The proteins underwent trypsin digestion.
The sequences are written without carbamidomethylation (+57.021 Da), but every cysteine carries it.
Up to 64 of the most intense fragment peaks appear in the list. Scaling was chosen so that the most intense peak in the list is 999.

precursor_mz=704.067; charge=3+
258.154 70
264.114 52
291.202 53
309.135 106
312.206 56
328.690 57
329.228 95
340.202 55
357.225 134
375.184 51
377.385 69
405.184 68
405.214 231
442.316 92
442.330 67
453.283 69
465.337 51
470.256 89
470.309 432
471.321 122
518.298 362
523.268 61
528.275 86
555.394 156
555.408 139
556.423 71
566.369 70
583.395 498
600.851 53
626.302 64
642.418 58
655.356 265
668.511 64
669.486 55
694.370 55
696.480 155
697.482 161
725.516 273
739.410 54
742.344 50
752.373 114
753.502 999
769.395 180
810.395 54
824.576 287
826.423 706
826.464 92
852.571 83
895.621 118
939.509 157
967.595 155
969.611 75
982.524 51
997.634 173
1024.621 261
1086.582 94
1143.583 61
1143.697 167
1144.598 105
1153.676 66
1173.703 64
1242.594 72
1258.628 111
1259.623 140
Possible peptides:
#1 TRVLILGVN(+0.98)GFIGNHLTER [99%]
Mods: deamidation on N9
Formula: C94H156N28O27
Cleavages seen: 15 of 18
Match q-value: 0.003
Observed mass: 2109.179 Da
Stretches of unproven order: T1-R2, T17-R19
Fragment matches:
258.15: b2
329.23: a3
340.20: b3-17
357.23: b3
405.21: y3
442.32: a4
453.28: b4-17
470.26: y8^2
470.31: b4
518.30: y4
566.37: b5-17
583.40: b5
655.36: y5
696.48: b6
752.37: y6-17
753.50: b7
769.40: y6
824.58: a8
826.42: y7
852.57: b8
939.51: y8
967.60: b9
1024.62: b10
1086.58: y9
1143.58: y10
1153.68: b11-18
1258.63: y11
1259.62: y11 isotope